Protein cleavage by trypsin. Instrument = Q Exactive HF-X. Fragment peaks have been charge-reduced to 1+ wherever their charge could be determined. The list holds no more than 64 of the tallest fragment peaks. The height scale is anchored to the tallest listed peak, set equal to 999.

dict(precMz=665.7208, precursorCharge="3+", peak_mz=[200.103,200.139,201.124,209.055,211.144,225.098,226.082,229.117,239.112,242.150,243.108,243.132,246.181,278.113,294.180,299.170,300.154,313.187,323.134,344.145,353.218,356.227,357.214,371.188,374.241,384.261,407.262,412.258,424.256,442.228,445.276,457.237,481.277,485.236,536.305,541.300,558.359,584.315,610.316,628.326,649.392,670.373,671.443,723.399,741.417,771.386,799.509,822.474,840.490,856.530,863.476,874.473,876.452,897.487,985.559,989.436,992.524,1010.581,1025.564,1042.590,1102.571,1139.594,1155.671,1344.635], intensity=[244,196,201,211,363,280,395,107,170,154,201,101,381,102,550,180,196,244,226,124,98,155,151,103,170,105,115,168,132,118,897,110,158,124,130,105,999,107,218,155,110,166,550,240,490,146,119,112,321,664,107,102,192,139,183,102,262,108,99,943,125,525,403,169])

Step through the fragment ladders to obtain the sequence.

The precursor's neutral mass is 1994.141 Da, given m/z 665.7208 and charge 3+.

The y series goes from the C-terminus, and its starting value is water plus a proton (19.018):
y2 246.181: +227.163 = a gap that fits K + V (order open)
y3 374.241: +128.060 = Q
y4 445.276: +71.035 = A
y5 558.359: +113.083 = L/I
y6 671.443: +113.084 = L/I
y7 799.509: +128.066 = Q
y8 856.530: +57.021 = G
y9 985.559: +129.029 = E
y10 1042.590: +57.031 = G
y11 1155.671: +113.081 = L/I
The last y ion falls 839.48 short of MH+, which corresponds to unidentified residues

Reading from the N-terminal end, the b series starts at a proton (1.007):
b 242.150: +241.143 = a gap that fits L/I + Q (order open)
b 299.170: +57.020 = G
b 412.258: +113.088 = L/I
b 541.300: +129.042 = E
b 628.326: +87.026 = S
b 741.417: +113.091 = L/I
b 840.490: +99.073 = V
b 1010.581: +170.091 = a gap that fits A + V, or G + L/I (order open)

Putting the steps together: {241.143}GLESLVLGEGQLLAQ{227.163}. This is not a full sequence. Mass does not tell L from I, so L stands for either.

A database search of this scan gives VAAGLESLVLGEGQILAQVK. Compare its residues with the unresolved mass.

241.143 = VAA (calculated 241.143)
227.163 = VK (calculated 227.163)
Its calculated mass is 1994.141 Da, and the precursor gives 1994.141.

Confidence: 0.99
Peak labels:
y(2)	246.181
y(3)	374.241
y(4)	445.276
y(5)	558.359
y(6)	671.443
y(7)	799.509
y(8)	856.530
y(9)	985.559
y(10)	1042.590
y(11)	1155.671
b(3)	242.150
b(4)	299.170
b(5)	412.258
b(6)	541.300
b(7)	628.326
b(8)	741.417
b(9)	840.490
b(11)	1010.581
y(3)-H2O	356.227
y(3)-NH3	357.214
y(10)-NH3	1025.564
b(7)-H2O	610.316
b(8)-H2O	723.399
b(9)-H2O	822.474
a(5)	384.261
int AQ	200.103
int SL	201.124
int LE	243.132
int GLE	300.154
int LAQ	313.187